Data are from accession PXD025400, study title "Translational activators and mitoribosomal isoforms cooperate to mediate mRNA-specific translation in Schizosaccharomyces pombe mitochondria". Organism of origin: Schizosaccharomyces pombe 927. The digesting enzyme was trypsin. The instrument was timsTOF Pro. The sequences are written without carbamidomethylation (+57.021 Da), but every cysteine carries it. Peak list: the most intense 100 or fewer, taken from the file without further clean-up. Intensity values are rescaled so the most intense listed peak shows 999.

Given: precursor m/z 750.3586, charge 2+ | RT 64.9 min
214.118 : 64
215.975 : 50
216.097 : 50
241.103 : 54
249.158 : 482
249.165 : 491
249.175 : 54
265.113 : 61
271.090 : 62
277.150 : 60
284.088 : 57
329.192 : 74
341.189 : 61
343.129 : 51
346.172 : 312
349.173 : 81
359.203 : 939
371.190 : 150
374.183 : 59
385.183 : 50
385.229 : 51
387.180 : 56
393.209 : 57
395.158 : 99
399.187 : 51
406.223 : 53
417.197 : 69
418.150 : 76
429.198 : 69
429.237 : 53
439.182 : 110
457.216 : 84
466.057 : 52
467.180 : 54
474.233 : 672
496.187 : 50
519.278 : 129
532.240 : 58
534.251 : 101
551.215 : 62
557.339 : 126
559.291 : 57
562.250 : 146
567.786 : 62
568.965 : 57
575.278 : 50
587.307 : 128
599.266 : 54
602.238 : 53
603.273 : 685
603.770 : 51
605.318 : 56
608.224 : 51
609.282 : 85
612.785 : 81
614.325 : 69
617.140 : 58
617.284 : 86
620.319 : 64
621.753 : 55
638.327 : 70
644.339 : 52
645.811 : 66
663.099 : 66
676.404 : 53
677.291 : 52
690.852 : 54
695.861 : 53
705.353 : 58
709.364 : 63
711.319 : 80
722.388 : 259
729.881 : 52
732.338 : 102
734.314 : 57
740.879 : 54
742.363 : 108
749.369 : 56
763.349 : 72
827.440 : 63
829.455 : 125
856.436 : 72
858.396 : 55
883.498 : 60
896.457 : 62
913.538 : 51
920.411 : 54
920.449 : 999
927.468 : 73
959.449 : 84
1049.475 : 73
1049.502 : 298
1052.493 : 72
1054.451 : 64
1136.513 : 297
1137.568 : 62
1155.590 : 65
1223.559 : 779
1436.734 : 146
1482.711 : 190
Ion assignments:
* 359.203 = y3 +PSR
* 474.233 = y4 +D
* 603.273 = y5 +E
* 920.449 = y8 +GLF
* 1049.502 = y9 +E
* 1136.513 = y10 +S
* 1223.559 = y11 +S
* 277.150 = b2 +LY
* 341.189 = y3-H2O
* 732.338 = y6-H2O
* 346.172 = b3-H2O
* 562.250 = b5-H2O
* 249.158 = a2
* 467.180 = internal YSSE
Best hit: LYSSEGLFEDPSR
P(correct): 99%
Explained intensity: 47%
From protein: Uncharacterized membrane protein C14C4.07 (SPAC14C4.07, O13714)
Position in protein: 466-478
Species: Schizosaccharomyces pombe
Precursor neutral mass: 1498.703 Da
Residues whose order the peaks leave open: L1-Y2, G6-F8, P11-R13